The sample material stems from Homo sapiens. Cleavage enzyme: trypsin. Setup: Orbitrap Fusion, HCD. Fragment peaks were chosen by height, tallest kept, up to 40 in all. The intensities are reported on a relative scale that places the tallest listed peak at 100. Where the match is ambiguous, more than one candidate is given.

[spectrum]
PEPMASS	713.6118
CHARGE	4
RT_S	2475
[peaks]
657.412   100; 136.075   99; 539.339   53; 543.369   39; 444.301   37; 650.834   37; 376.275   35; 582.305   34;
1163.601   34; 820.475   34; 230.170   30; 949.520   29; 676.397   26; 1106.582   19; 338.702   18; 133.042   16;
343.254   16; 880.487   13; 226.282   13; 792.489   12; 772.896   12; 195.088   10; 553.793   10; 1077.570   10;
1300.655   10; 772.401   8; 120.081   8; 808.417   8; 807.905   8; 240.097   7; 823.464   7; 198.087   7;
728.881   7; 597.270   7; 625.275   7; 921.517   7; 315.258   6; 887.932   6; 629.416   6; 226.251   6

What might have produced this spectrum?
- [+229.1629]-LTVNYEQC[+57.0215]ASGVHGPEGFHYK[+229.1629] [99%]

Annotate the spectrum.
376.28 y1; 539.34 y2; 676.40 y3; 338.70 y3++; 823.46 y4; 880.49 y5; 1106.58 y7; 553.79 y7++; 1163.60 y8; 582.31 y8++; 1300.66 y9; 650.83 y9++; 728.88 y11++; 772.40 y12++; 887.93 y14++; 343.25 b1; 444.30 b2; 543.37 b3; 657.41 b4; 820.48 b5; 949.52 b6; 1077.57 b7; 315.26 a1; 629.42 a4; 921.52 a6; 195.09 internal-HG; 120.08 imm. F; 133.04 imm. C(cam); 136.08 imm. Y; 230.17 cleaved tag; 772.90 y12++ iso1

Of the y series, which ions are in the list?
y1, y2, y3, y4, y5, y7, y8, y9, y11, y12 and y14.

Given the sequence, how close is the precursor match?
That is an error of +0.6 ppm, since the calculated m/z is 713.6114.

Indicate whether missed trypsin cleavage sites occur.
None were missed.